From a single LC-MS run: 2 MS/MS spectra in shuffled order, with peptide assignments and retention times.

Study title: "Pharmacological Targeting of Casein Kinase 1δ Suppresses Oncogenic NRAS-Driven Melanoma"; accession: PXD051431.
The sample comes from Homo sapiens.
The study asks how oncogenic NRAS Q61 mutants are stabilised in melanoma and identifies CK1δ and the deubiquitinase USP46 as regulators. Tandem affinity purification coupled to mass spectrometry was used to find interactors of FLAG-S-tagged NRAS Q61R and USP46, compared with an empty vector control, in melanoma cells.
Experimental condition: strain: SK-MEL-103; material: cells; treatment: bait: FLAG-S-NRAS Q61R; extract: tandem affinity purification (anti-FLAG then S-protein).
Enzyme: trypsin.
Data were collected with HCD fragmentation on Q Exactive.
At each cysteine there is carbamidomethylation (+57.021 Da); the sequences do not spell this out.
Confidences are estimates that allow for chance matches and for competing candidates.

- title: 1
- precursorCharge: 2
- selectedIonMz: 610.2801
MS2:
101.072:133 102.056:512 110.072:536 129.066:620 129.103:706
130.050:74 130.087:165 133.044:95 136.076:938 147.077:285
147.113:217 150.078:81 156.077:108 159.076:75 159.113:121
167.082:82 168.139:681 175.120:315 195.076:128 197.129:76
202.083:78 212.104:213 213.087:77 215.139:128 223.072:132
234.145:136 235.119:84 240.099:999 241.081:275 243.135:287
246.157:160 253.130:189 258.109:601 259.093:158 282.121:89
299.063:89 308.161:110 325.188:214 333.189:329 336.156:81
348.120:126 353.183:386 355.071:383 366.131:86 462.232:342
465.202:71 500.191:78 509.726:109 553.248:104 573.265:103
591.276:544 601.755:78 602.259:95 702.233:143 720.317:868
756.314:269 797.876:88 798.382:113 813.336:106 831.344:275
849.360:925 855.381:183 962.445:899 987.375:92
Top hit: EQLEEEESAR 99%
Annotation:
ion	m/z
y1 +R	175.12
y2 +A	246.16
y3 +S	333.19
y4 +E	462.23
y5 +E	591.28
y6 +E	720.32
y7 +E	849.36
y8 +L	962.45
b2 +EQ	258.11
y5-H2O	573.27
y7-H2O	831.34
b2-H2O	240.10
b2-NH3	241.08
b3-H2O	353.18
a1	102.06
int SA	159.08
int LE-CO	215.14
int LE	243.14
int EE	259.09
immonium Q	101.07
RT (min): 27.4

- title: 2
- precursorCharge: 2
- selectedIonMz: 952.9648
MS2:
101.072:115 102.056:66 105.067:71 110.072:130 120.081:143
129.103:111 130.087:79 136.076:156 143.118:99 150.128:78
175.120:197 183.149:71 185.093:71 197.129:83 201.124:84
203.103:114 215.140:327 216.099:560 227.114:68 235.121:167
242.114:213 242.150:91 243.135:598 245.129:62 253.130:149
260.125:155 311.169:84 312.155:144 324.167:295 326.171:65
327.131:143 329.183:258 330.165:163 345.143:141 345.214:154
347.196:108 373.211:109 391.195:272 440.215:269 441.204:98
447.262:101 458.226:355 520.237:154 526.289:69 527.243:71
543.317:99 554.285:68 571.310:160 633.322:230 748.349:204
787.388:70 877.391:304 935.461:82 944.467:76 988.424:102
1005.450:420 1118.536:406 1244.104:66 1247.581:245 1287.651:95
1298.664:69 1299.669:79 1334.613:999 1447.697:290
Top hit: LESQISELQEDLESER 99%
Annotation:
ion	m/z
y1 +R	175.12
y3 +SE	391.20
y4 +E	520.24
y5 +L	633.32
y6 +D	748.35
y7 +E	877.39
y8 +Q	1005.45
y9 +L	1118.54
y10 +E	1247.58
y11 +S	1334.61
y12 +I	1447.70
b2 +LE	243.14
b3 +S	330.17
b4 +Q	458.23
b5 +I	571.31
b7 +SE	787.39
y8-NH3	988.42
b3-H2O	312.16
b4-H2O	440.22
b4-NH3	441.20
b5-NH3	554.29
a2	215.14
a5	543.32
int IS	201.12
int SQ	216.10
int QI	242.15
int ESQ-H2O	327.13
int SQI	329.18
int ESQ	345.14
immonium Q	101.07
immonium E	102.06
RT (min): 66.4